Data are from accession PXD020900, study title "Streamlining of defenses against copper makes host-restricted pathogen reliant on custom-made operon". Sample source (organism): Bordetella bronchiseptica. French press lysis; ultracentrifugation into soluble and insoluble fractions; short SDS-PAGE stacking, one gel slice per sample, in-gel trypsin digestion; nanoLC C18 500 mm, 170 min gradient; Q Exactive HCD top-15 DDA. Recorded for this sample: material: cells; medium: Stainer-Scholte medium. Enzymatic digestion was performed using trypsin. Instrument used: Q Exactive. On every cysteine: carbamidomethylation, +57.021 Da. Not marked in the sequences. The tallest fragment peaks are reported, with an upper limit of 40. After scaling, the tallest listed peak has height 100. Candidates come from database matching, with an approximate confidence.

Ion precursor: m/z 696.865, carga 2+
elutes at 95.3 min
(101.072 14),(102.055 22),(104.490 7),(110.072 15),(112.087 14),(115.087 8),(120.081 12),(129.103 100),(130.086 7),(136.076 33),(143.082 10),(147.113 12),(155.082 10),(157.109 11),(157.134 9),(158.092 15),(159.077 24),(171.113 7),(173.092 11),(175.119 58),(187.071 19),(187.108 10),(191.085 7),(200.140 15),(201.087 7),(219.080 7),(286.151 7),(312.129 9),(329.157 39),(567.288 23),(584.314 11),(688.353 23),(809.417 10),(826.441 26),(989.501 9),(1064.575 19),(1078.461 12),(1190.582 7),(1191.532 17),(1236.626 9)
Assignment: RGDAALLEYTQR (0.99)
Theoretical neutral mass: 1391.7157 Da
Explained intensity: 60%
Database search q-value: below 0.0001
Source protein: Histidinol dehydrogenase (hisD, Q7WDY4)
Taxon: Bordetella bronchiseptica
Fragment ions: 101.072: imm(Q) | 102.055: imm(E) | 112.087: imm(R-NH3) | 115.087: internal AA-CO | 136.076: imm(Y) | 143.082: internal AA | 157.109: y1-H2O | 158.092: y1-NH3 | 159.077: internal DA-CO | 175.119: y1 | 187.071: internal DA | 286.151: y2-NH3 | 312.129: b3-NH3 | 329.157: b3 | 567.288: y4 | 584.314: b6 | 688.353: precursor-NH3²⁺ | 809.417: y6 | 826.441: b8 | 989.501: b9 | 1064.575: y9 | 1236.626: y11